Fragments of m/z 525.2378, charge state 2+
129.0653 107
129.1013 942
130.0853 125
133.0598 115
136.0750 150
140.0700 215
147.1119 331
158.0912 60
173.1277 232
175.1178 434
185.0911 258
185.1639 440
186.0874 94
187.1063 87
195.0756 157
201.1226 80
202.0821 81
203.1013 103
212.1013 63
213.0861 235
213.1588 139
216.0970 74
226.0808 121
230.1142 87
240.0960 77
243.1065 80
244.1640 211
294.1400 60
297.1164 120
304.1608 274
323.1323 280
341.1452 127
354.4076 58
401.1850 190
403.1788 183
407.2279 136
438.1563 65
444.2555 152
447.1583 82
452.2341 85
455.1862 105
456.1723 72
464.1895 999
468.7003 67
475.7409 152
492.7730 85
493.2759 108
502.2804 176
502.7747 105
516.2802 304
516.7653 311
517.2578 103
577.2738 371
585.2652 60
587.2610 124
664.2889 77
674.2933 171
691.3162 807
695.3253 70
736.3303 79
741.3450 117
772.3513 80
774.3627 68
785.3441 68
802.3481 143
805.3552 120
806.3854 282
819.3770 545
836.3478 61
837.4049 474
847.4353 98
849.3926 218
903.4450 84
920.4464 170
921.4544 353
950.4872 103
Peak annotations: 158.0912 is y1-NH3; 175.1178 is y1; 203.1013 is a2; 213.0861 is b2-H2O; 304.1608 is y2; 341.1452 is b3-H2O; 401.1850 is y6-H2O++; 447.1583 is y3-NH3; 455.1862 is b4-H2O; 456.1723 is b4-NH3; 464.1895 is y3; 577.2738 is y4; 674.2933 is y5-NH3; 691.3162 is y5; 802.3481 is y6-NH3; 819.3770 is y6
Candidates:
#1 ETQNIC[Carbamidomethyl]ER (very strong)
Chemical formula: C40H68N14O17S | Calculated monoisotopic mass: 1048.4608 Da | Matched intensity: 33% | Bond coverage: 6 of 7 | Protein match: AP complex subunit beta (apb-1, Q9N4F3) | Measured neutral mass: 1048.461 Da | Stretches of unproven order: E1-T2

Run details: This one is from Caenorhabditis elegans. Conditions of this sample: material: embryos; treatment: heat stress (26 °C); extract: GFP-Trap immunoprecipitation. Cleaved with trypsin. Data were collected with HCD fragmentation on Orbitrap Exploris 480.